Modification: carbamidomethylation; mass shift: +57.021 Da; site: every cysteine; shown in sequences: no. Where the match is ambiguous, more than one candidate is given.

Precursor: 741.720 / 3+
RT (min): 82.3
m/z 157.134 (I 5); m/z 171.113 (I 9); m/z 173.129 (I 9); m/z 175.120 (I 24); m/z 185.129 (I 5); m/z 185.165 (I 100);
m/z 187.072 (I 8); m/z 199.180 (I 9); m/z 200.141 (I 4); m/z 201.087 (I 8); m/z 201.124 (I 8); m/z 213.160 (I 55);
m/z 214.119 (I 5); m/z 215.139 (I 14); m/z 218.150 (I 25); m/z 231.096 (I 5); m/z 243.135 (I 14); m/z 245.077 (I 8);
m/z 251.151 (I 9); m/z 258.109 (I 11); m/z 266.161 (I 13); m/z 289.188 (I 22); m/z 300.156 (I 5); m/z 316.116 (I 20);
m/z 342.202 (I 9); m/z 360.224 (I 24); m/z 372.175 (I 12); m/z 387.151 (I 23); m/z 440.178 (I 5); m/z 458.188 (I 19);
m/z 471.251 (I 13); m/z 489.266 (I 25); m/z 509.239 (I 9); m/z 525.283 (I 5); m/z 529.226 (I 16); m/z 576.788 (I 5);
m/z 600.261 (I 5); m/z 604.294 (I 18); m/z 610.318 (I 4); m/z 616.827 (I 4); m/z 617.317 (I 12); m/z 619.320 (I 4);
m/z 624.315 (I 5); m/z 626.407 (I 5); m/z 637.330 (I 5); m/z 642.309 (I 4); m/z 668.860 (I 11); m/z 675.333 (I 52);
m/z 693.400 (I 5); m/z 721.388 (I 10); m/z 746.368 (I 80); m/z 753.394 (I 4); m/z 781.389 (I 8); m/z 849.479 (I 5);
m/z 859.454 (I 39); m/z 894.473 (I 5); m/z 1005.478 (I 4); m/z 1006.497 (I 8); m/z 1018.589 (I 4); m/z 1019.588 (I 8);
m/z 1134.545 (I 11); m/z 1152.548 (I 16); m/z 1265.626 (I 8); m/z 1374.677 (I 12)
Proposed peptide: VLEELHKAEDSLLAADEAAAK, probability 99%
PTMs: none | Chemical formula: C96H159N25O35 | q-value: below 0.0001 | From protein: Tropomyosin 1 (TPM1, A0ABI7YWB5) | Organism: Felis catus | Order not shown by the fragments: V1-L2, E4-H6, A8-E9, D10-L12, A20-K21
Annotation: 185.165 [a2], 746.368 [y8], 213.160 [b2], 675.333 [y7], 859.454 [y9], 218.150 [y2], 489.266 [y5], 360.224 [y4], 387.151 [int AADE], 289.188 [y3], 316.116 [int AED], 604.294 [y6], 243.135 [int LE], 215.139 [int LE-CO], 266.161 [int HK], 372.175 [int LEE], 1374.677 [y14], 258.109 [int AAD], 721.388 [b6], 342.202 [b3], 509.239 [int EELH], 251.151 [int LH], 187.072 [int AD], 201.087 [int AE], 245.077 [int ED], 201.124 [y2-NH3], 849.479 [b7], 214.119 [int AAA], 525.283 [b9++], 157.134 [int LA-CO], 185.129 [int LA], 200.141 [y2-H2O]

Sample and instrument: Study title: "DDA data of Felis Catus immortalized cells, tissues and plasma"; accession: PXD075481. Derived from Felis catus. Sample details: material: brain tissue; health: healthy. The enzyme used for digestion was trypsin. How were the spectra acquired? On Q Exactive HF, using HCD.